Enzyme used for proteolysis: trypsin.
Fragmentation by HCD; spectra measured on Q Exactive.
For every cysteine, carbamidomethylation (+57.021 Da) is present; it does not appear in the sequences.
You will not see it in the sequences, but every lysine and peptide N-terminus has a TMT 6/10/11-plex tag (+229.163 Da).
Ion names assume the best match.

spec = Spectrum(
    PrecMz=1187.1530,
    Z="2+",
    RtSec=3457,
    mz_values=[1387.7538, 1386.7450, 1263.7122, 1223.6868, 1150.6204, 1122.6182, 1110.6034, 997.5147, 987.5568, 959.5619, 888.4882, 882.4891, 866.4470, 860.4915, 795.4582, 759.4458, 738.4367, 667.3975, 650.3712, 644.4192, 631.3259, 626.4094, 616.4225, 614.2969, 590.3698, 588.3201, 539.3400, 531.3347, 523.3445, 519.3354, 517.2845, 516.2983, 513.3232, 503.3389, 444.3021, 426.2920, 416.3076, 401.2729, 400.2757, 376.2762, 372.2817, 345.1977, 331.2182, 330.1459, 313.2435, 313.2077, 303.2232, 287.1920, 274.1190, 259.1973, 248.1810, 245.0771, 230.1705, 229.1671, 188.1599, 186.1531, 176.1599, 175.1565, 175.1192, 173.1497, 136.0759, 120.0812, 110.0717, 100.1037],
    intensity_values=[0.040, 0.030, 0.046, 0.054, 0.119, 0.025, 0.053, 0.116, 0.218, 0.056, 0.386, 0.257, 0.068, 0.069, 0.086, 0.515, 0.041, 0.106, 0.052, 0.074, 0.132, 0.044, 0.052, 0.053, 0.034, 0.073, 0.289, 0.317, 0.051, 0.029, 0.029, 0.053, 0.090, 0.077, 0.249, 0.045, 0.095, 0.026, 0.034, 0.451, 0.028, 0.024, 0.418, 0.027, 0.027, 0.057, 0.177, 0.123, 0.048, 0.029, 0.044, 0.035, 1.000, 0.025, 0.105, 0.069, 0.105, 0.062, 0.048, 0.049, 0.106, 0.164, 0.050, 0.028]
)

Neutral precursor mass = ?
It comes to 2372.291 Da, via (m/z − 1.00728) × 2.

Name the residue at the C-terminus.
Lysine, K.

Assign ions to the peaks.
immonium Y at 136.0759, tag ion at 230.1705, int DE at 245.0771, a1 at 303.2232, b1 at 331.2182, y1 at 376.2762, a2 at 416.3076, b2-H2O at 426.2920, b2 at 444.3021, a3 at 503.3389, b3-H2O at 513.3232, b3 at 531.3347, y2 at 539.3400, a4 at 616.4225, b4-H2O at 626.4094, b4 at 644.4192, y3-NH3 at 650.3712, y3 at 667.3975, y4 at 738.4367, b5 at 759.4458, y5 at 795.4582, a6 at 860.4915, y6 at 882.4891, b6 at 888.4882, a7 at 959.5619, b7 at 987.5568, y7 at 997.5147, y8 at 1110.6034, a8 at 1122.6182, b8 at 1150.6204, y9 at 1223.6868, b9 at 1263.7122, y10 at 1386.7450, y10 iso1 at 1387.7538

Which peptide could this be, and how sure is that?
{"TLSLDEVYLIDSGAQYK": "99%"}

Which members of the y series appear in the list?
y1, y2, y3, y4, y5, y6, y7, y8, y9 and y10.

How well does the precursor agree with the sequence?
m/z calculated: 1187.1513. Resulting error: +1.4 ppm.

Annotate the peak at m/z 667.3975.
m/z: 667.3975 | Ion: y3 | Description: the last 3 residues (QYK), charge 1+